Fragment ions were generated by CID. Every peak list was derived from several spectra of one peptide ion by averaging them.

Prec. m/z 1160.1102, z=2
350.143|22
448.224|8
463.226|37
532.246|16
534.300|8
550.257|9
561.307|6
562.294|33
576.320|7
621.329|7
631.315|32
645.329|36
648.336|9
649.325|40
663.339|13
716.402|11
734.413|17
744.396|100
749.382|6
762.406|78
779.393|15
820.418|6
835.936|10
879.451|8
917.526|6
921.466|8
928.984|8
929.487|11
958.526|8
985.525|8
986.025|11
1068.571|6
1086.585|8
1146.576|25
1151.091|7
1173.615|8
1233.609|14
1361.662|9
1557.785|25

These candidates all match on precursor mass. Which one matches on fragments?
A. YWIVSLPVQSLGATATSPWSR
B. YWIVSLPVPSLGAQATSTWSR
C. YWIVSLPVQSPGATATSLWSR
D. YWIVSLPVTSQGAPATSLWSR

Candidate C, YWIVSLPVQSPGATATSLWSR.

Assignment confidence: very strong
Identified fragments: b6-H2O = 744.396 | b6 = 762.406 | b5 = 649.325 | b3 = 463.226 | b4 = 562.294 | b5-H2O = 631.315 | y11 = 1146.576 | y15 = 1557.785 | b2 = 350.143 | a6 = 734.413 | y15^2 = 779.393 | y12 = 1233.609 | y19^2 isotope = 986.025 | y18^2 isotope = 929.487 | y16^2 = 835.936 | y13 = 1361.662 | y5 = 648.336 | y18^2 = 928.984 | b10 = 1173.615 | a4 = 534.300 | b9 = 1086.585 | y8 = 921.466 | y19^2 = 985.525 | y17^2 = 879.451 | b8 = 958.526 | y3 = 448.224 | precursor-H2O^2 = 1151.091 | a5 = 621.329 | b9-H2O = 1068.571 | y4 = 561.307 | y6 = 749.382 | y7 = 820.418